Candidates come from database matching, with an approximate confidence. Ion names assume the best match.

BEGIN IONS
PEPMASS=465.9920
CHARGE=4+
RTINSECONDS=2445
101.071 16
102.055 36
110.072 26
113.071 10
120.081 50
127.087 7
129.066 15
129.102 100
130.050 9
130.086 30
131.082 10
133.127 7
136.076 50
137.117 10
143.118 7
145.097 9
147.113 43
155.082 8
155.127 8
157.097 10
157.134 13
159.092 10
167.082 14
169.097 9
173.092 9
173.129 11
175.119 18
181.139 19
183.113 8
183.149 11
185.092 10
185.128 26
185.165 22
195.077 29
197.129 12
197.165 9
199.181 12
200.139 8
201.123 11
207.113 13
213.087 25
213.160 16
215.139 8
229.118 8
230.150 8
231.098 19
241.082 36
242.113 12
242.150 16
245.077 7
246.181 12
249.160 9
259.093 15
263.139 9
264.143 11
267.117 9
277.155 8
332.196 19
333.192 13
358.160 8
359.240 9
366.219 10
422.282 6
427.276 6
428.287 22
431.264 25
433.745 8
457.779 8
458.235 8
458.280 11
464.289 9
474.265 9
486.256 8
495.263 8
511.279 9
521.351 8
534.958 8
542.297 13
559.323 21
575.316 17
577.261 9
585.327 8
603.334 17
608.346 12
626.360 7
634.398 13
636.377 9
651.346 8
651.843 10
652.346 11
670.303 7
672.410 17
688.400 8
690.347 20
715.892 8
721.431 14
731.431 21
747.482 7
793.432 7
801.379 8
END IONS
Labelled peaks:
147.113 → y1
246.181 → y2
173.129 → y3(2+)
603.334 → y5
731.431 → y6
366.219 → y6(2+)
458.280 → y8(2+)
651.843 → y11(2+)
715.892 → y12(2+)
511.279 → y13(3+)
534.958 → y14(3+)
259.093 → b2
129.102 → y1-18
130.086 → y1-17
585.327 → y5-18
241.082 → b2-18
670.303 → b6-18
102.055 → a1
231.098 → a2
358.160 → EEV internal
486.256 → KEEV internal
652.346 → y11(2+) 13C
Assignment: EEATKEEEAIKEEVVK, probability 0.99
Modified residues: none
Explained intensity: 30%
Protein match: Cell cycle and apoptosis regulator protein 2 (CCAR2, Q8N163)
Location: 581-596
Organism: Homo sapiens
Measured neutral mass: 1859.939 Da
Stretches of unproven order: A9-I10

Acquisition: This sample is of Homo sapiens origin. Experimental condition: strain: SH-SY5Y; material: cells; genotype: tetracycline-inducible TrkA expression, induced; treatment: NGF, unstimulated control (SILAC mix); method: Q Exactive, triple SILAC labelling; extract: whole proteome, fractionated; silac time points: 0, 24, 48 h; fraction: F2. The peptides come from proteins digested with trypsin. Fragmentation = HCD.